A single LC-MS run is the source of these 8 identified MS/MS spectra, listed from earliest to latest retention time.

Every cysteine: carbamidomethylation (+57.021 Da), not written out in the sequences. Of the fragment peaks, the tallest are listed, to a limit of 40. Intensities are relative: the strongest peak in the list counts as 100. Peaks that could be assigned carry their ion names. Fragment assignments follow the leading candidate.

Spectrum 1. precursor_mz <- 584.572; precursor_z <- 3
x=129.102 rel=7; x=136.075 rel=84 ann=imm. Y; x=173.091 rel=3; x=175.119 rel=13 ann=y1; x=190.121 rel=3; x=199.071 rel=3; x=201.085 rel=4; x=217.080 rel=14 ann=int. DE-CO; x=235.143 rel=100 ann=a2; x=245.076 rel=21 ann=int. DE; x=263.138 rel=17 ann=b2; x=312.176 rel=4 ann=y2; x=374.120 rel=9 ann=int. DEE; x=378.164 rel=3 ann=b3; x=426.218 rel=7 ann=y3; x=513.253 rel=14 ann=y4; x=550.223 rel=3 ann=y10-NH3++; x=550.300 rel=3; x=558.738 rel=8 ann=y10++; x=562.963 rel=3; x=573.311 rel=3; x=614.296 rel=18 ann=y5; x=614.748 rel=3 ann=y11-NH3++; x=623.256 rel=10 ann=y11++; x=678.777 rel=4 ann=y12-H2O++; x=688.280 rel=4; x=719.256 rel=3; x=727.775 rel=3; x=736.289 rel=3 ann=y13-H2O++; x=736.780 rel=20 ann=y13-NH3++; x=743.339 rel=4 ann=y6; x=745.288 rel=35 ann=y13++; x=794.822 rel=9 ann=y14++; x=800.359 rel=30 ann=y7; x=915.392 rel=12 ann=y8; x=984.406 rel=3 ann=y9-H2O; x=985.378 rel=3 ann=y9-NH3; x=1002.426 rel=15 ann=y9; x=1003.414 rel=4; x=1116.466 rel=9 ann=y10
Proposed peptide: YVDEENSDGETSNHR
Confidence in the match: 99%
Formula: C69H102N22O32
Share of listed intensity explained: 91%

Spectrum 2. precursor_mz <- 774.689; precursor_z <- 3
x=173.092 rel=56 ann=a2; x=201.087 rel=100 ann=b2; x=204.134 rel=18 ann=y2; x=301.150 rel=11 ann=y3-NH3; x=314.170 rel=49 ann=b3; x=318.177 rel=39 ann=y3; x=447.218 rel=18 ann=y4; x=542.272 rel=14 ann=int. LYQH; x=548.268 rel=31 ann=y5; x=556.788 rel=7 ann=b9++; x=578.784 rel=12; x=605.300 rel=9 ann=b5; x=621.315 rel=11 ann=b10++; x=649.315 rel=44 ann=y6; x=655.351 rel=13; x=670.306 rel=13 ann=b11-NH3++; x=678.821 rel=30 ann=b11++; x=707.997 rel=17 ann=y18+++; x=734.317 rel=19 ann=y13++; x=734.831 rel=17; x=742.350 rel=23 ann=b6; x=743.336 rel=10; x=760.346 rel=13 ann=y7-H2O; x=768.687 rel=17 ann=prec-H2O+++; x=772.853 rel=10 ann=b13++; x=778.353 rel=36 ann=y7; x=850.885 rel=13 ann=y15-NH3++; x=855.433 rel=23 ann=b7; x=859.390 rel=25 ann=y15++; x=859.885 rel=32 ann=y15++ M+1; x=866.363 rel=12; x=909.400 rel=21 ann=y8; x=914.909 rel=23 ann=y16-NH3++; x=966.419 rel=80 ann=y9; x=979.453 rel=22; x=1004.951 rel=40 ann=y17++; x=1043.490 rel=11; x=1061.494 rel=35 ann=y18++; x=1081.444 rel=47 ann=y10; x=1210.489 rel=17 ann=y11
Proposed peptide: AELYQHLKEEN(+0.98)GMETTENGK
Confidence in the match: 99%
Formula: C97H152N26O38S
Share of listed intensity explained: 91%

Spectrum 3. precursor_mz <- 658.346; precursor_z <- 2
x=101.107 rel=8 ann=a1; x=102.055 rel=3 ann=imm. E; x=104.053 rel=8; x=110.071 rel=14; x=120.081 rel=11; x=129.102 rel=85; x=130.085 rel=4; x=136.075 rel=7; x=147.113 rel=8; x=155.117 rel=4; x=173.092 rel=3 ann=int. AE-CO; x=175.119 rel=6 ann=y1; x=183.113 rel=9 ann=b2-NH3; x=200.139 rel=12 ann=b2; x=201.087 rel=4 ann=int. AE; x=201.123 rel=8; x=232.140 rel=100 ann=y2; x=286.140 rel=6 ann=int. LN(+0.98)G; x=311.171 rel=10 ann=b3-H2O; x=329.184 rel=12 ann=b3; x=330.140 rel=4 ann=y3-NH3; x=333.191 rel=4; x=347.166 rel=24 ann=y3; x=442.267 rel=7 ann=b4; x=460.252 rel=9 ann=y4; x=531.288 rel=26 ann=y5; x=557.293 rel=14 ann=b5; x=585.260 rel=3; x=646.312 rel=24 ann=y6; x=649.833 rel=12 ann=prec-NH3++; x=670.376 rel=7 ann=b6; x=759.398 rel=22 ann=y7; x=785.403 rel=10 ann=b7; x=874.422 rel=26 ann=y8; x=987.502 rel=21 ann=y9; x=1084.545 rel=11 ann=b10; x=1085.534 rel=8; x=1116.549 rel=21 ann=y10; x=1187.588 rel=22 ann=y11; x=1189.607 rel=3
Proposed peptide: KAELDIDALN(+0.98)GR
Confidence in the match: 99%
Formula: C55H94N16O21
Share of listed intensity explained: 72%

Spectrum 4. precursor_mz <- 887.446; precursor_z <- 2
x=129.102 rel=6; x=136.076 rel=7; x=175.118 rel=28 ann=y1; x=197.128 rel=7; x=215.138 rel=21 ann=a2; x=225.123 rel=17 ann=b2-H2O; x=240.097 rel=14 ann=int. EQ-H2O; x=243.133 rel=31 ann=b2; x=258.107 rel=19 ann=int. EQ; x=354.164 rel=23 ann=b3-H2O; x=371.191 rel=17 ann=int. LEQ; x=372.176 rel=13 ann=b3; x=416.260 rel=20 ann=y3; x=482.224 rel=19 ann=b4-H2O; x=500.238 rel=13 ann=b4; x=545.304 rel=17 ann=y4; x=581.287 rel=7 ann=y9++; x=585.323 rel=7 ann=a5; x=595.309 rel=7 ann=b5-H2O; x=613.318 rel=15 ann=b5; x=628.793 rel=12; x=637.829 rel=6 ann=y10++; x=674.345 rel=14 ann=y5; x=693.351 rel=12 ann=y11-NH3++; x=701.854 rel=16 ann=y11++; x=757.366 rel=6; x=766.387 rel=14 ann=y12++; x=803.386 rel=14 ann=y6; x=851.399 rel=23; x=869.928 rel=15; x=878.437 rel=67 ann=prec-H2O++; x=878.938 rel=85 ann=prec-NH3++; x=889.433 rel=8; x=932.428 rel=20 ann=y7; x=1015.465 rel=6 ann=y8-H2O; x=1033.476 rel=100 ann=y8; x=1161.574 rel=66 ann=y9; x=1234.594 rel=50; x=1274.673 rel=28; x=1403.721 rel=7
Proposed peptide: ELEQLKTEEEELQR
Confidence in the match: 99%
Formula: C74H124N20O30
Share of listed intensity explained: 81%

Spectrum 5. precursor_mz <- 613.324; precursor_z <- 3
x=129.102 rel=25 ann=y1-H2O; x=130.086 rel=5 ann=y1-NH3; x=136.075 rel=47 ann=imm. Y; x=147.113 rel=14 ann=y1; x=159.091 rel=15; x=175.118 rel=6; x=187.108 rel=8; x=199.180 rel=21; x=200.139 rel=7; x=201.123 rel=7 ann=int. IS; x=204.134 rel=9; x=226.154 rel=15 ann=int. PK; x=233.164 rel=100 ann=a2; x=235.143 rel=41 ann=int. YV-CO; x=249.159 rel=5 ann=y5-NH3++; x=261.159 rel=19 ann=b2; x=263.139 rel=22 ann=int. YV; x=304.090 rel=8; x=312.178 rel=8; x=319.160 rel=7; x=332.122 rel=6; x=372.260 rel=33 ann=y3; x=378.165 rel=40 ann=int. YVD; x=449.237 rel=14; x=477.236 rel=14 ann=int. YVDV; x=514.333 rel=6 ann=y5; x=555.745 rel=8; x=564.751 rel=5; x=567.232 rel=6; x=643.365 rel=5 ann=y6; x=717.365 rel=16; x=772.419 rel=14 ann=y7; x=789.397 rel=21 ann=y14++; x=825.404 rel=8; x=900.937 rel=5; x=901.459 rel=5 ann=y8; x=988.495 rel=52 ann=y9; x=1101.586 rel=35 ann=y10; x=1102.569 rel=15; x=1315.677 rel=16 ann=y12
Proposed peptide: FIYVDVISEEEAAPKK
Confidence in the match: 99%
Formula: C85H132N18O27
Share of listed intensity explained: 76%

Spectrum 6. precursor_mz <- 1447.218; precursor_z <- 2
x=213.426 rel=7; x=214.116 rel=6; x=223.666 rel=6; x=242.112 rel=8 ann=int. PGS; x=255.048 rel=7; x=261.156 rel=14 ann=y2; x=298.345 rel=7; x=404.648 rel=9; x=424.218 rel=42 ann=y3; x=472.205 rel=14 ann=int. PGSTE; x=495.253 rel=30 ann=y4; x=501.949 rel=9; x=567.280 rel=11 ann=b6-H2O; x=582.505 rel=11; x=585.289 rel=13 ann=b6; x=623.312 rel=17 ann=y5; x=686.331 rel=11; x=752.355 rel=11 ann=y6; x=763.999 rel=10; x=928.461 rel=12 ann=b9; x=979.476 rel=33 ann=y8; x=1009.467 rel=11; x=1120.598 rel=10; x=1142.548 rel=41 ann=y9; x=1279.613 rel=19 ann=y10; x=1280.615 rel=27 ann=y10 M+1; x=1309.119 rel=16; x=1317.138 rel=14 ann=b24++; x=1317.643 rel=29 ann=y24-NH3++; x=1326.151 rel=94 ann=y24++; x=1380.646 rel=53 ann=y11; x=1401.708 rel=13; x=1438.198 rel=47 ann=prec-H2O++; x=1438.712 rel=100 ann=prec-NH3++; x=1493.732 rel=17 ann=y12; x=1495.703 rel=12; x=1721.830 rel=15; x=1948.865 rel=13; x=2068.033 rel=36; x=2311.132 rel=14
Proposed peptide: ELPGSTELTGSTNLITHYNLEQAYNK
Confidence in the match: 99%
Formula: C126H197N33O45
Share of listed intensity explained: 74%

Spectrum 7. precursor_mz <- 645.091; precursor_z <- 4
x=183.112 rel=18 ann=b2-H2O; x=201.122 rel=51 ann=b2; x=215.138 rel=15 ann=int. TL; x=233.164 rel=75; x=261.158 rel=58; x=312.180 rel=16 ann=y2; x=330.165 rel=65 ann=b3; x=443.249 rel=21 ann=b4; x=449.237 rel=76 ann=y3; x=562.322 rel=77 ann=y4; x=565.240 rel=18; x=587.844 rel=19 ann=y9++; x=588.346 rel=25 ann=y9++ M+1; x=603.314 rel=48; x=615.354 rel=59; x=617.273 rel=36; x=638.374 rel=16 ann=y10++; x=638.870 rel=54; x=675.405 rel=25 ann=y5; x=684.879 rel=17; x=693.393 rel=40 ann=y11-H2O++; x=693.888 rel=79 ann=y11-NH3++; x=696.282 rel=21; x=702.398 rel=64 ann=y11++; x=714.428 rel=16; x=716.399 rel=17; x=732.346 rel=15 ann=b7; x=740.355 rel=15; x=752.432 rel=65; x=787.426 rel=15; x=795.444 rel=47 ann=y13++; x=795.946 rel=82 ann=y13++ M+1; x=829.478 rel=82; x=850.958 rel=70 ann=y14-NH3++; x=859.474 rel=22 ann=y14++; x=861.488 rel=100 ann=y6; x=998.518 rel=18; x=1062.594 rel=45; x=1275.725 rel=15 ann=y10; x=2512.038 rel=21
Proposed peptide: LSELSN(+0.98)SQQSVQTLSLWLIHHR
Confidence in the match: 85%
Other possibilities: LSELSNSQ(+0.98)QSVQTLSLWLIHHR - 10%
Positional isomers that this scan does not fully resolve.
Formula: C113H181N33O36
Share of listed intensity explained: 58%

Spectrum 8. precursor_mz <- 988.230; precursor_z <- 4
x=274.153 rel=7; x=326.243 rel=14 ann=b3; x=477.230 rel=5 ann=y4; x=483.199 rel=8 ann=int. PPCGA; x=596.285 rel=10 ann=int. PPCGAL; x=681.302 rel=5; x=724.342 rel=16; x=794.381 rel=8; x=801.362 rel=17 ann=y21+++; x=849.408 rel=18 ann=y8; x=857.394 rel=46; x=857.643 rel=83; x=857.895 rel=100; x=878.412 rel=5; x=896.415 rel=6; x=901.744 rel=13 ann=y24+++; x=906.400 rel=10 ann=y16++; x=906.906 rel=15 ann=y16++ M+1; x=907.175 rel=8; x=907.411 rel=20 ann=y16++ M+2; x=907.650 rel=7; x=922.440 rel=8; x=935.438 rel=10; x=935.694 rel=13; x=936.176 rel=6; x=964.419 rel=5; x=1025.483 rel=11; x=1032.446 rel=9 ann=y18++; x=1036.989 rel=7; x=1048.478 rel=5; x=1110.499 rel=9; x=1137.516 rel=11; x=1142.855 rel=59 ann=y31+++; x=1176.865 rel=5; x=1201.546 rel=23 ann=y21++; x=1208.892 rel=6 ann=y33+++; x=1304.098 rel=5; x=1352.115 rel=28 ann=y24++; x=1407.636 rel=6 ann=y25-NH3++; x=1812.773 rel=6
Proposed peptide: VLLPTPPCGALQPGFPLQHDGERDPFTCPGFASQDK
Confidence in the match: 90%
Formula: C176H265N47O53S2
Share of listed intensity explained: 40%

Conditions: Sample organism: Homo sapiens. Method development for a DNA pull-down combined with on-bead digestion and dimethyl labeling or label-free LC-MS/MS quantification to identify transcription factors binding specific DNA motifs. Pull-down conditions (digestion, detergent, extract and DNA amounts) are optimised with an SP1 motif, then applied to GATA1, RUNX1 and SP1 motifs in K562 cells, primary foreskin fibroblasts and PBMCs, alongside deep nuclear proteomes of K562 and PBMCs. The sample: strain: K562; treatment: none (nuclear proteome); extract: nuclear extract, FASP digest; method: label-free, SAX fractionation; fraction: SAX pH 4. Enzyme: trypsin. Fragmentation was done with HCD.